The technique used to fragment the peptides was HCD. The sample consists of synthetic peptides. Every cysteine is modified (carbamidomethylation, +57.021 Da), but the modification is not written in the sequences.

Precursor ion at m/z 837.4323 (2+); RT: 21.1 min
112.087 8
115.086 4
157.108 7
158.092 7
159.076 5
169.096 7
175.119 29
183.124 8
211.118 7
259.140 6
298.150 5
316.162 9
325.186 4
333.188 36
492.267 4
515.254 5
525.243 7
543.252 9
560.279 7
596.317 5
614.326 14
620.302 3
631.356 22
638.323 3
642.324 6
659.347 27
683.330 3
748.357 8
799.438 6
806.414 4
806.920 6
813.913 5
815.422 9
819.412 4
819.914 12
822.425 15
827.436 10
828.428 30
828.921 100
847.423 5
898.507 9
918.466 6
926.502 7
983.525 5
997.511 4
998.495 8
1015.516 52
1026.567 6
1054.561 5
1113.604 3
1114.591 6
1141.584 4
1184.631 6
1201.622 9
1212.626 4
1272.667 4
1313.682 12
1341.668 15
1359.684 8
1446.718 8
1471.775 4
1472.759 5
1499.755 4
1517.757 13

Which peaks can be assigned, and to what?
175.119 = y(1) | 333.188 = y(3) | 620.302 = y(6) | 748.357 = y(8) | 847.423 = y(9) | 918.466 = y(10) | 1015.516 = y(11) | 1114.591 = y(12) | 1201.622 = y(13) | 1272.667 = y(14) | 1359.684 = y(15) | 1446.718 = y(16) | 1517.757 = y(17) | 560.279 = b(6) | 659.347 = b(7) | 827.436 = b(9) | 926.502 = b(10) | 983.525 = b(11) | 492.267 = b(11)²⁺ | 1054.561 = b(12) | 1141.584 = b(13) | 1212.626 = b(14) | 1341.668 = b(15) | 1499.755 = b(17) | 157.108 = y(1)-H2O | 158.092 = y(1)-NH3 | 259.140 = y(2)-NH3 | 316.162 = y(3)-NH3 | 515.254 = y(5)-H2O | 997.511 = y(11)-H2O | 998.495 = y(11)-NH3 | 211.118 = b(2)-NH3 | 298.150 = b(3)-NH3 | 543.252 = b(6)-NH3 | 642.324 = b(7)-NH3 | 631.356 = a(7) | 799.438 = a(9) | 898.507 = a(10) | 1026.567 = a(12) | 1113.604 = a(13) | 1184.631 = a(14) | 1313.682 = a(15) | 828.428 = precursor-H2O²⁺ | 828.921 = precursor-NH3²⁺ | 159.076 = internal-AS | 169.096 = internal-PA | 325.186 = internal-PAVG | 112.087 = imm. R-NH3

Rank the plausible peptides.
RASSASVPAVGASAEGTR, 99%